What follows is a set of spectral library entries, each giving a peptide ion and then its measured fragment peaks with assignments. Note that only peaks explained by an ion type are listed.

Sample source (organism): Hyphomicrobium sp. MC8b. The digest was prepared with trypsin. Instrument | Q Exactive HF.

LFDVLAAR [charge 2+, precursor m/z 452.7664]
  72.081 = 7 immonium V
  86.097 = 100 immonium L/I
  112.087 = 1 immonium R-NH3
  120.081 = 84 immonium F
  158.092 = 7 y1-NH3
  175.119 = 23 y1
  185.128 = 3 internal-LA
  185.165 = 2 internal-VL-CO
  187.108 = 7 internal-DV-CO
  213.159 = 2 internal-VL
  215.102 = 8 internal-DV
  229.129 = 9 y2-NH3
  233.165 = 42 a2
  235.108 = 2 internal-FD-CO
  246.156 = 4 y2
  261.160 = 7 b2
  263.103 = 6 internal-FD
  284.196 = 2 internal-VLA
  300.166 = 7 y3-NH3
  317.192 = 10 y3
  328.187 = 8 internal-DVL
  362.170 = 1 internal-FDV
  376.185 = 8 b3
  399.225 = 4 internal-DVLA
  413.252 = 4 y4-NH3
  430.277 = 22 y4
  529.346 = 32 y5
  627.344 = 2 y6-NH3
  644.372 = 46 y6
  791.441 = 8 y7
Certainty: 99%

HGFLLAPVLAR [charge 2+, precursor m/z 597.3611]
  86.097 = 61 immonium L/I
  110.071 = 100 immonium H
  112.087 = 3 immonium R-NH3
  120.081 = 21 immonium F
  157.134 = 5 internal-LA-CO
  158.092 = 3 y1-NH3
  167.093 = 11 a2
  175.119 = 29 y1
  185.128 = 3 internal-LA
  195.087 = 46 b2
  197.128 = 8 internal-PV
  205.098 = 3 internal-GF
  310.213 = 4 internal-PVL
  324.145 = 25 b3-H2O
  342.157 = 18 b3
  381.253 = 3 internal-LAPV
  455.242 = 9 b4
  538.337 = 3 y5-NH3
  555.362 = 12 y5
  626.402 = 15 y6
  739.478 = 19 y7
  852.564 = 18 y8
  999.642 = 15 y9
  1056.653 = 27 y10
Certainty: 99%

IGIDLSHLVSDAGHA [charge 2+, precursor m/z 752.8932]
  110.071 = 100 immonium H
  143.118 = 18 a2
  167.093 = 5 internal-GH-CO
  171.113 = 19 b2
  173.129 = 16 internal-LS-CO
  183.113 = 3 internal-LS-H2O
  185.165 = 26 internal-LV-CO
  195.088 = 13 internal-GH
  201.123 = 17 internal-LS
  209.104 = 4 y2-H2O
  213.160 = 16 internal-LV
  225.098 = 10 internal-SH
  227.114 = 33 y2
  229.118 = 5 internal-ID
  251.150 = 7 internal-HL
  266.124 = 6 y3-H2O
  284.132 = 6 y3
  286.141 = 17 internal-GID
  338.181 = 13 internal-LSH
  355.169 = 20 y4
  371.228 = 4 a4
  399.225 = 21 b4
  470.201 = 5 y5
  557.230 = 19 y6
  656.294 = 22 y7
  708.403 = 6 a7
  736.391 = 17 b7
  769.382 = 16 y8
  849.481 = 12 b8
  906.441 = 12 y9
  948.543 = 4 b9
  993.473 = 14 y10
  1221.601 = 4 y12
  1278.670 = 6 b13
Certainty: 99%

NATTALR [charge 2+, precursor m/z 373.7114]
  74.061 = 37 immonium T
  86.097 = 64 immonium L/I
  87.056 = 31 a1
  112.087 = 16 immonium R-NH3
  158.092 = 89 a2
  175.119 = 100 y1
  186.087 = 22 b2
  271.177 = 32 y2-NH3
  288.203 = 33 y2
  342.210 = 6 y3-NH3
  359.238 = 39 y3
  460.286 = 47 y4
  543.327 = 8 y5-H2O
  561.336 = 51 y5
  632.371 = 6 y6
Certainty: 99%

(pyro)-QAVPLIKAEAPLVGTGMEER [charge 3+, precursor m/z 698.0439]
  155.082 = 5 a2
  158.092 = 11 y1-NH3
  171.113 = 9 internal-AV
  175.119 = 45 y1
  183.149 = 43 internal-PL-CO
  197.128 = 5 internal-VP
  201.087 = 6 internal-AE
  211.144 = 37 internal-PL
  254.150 = 8 a3
  272.123 = 6 internal-AEA
  304.161 = 26 y2
  324.229 = 8 internal-PLI
  379.198 = 20 b4
  381.165 = 5 y7-H2O^2
  400.220 = 15 internal-KAEA
  433.202 = 6 y3
  452.321 = 5 internal-PLIK
  464.284 = 17 a5
  492.283 = 28 b5
  564.240 = 6 y4
  605.365 = 14 b6
  621.266 = 27 y5
  652.399 = 8 internal-PLIKAE
  722.313 = 18 y6
  761.322 = 20 y7-H2O
  779.334 = 100 y7
  804.497 = 5 b8
  860.395 = 17 y8-H2O
  878.403 = 47 y8
  973.482 = 5 y9-H2O
  1004.577 = 21 b10
  1088.542 = 10 y10
Certainty: 99%

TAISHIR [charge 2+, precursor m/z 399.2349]
  74.061 = 30 a1
  86.097 = 100 immonium L/I
  110.071 = 16 immonium H
  145.097 = 94 a2
  158.093 = 3 y1-NH3
  173.092 = 38 b2
  175.119 = 33 y1
  197.104 = 3 internal-SH-CO
  223.155 = 3 internal-HI-CO
  225.098 = 20 internal-SH
  251.151 = 2 internal-HI
  256.650 = 11 y4^2
  271.176 = 2 y2-NH3
  288.204 = 12 y2
  313.189 = 5 y5^2
  320.170 = 3 internal-ISH-H2O
  338.183 = 14 internal-ISH
  408.235 = 8 y3-NH3
  425.259 = 16 y3
  451.268 = 2 internal-ISHI
  495.267 = 3 y4-NH3
  512.294 = 61 y4
  608.351 = 3 y5-NH3
  625.379 = 24 y5
  696.409 = 2 y6
Certainty: 95%